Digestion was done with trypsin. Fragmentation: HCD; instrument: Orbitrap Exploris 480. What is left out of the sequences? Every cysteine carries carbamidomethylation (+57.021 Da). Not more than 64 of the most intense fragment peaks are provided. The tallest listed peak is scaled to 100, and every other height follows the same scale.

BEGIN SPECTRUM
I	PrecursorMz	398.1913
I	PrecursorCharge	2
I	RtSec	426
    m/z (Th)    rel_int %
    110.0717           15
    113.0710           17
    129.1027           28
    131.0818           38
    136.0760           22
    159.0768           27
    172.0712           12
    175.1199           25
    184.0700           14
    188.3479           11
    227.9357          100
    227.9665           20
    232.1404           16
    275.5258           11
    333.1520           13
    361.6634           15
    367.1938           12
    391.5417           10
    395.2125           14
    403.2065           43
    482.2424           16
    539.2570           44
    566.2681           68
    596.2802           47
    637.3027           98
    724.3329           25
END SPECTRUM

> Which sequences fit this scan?
* ASAYNNR	0.99

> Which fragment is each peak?
175.1199 [y1]; 403.2065 [y3]; 566.2681 [y4]; 637.3027 [y5]; 724.3329 [y6]; 159.0768 [b2]; 131.0818 [a2]; 136.0760 [Imm-Y]

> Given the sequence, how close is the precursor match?
The calculated m/z equals 398.1908; accordingly, the error equals +1.2 ppm.

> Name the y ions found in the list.
y1, y3, y4, y5 and y6.